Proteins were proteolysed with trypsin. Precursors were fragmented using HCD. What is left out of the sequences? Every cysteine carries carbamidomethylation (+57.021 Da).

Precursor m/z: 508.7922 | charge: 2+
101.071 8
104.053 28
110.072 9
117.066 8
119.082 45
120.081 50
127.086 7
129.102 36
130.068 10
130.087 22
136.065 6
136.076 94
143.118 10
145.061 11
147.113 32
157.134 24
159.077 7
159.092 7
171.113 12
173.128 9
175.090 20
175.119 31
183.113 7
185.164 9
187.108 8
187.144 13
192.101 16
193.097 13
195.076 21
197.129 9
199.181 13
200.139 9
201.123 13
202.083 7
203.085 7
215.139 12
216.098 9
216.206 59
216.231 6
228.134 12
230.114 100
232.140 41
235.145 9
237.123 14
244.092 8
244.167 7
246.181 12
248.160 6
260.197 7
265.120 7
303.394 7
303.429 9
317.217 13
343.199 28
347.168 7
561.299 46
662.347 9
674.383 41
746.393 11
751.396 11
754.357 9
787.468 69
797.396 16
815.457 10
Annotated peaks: 175.12 is y1, 232.14 is y2, 347.17 is y3, 561.30 is y5, 674.38 is y6, 787.47 is y7, 230.11 is b2, 343.20 is b3, 101.07 is immonium Q
Top hit: TQLITIDGR
Confidence: near certain
Alternatives: none
Formula: C43H77N13O15
Theoretical neutral mass: 1015.5662 Da
Precursor error: +3.6 ppm
Matched intensity: 30%
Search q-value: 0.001
Measured neutral mass: 1015.570 Da
Order taken from the database: T1-Q2, T5-I6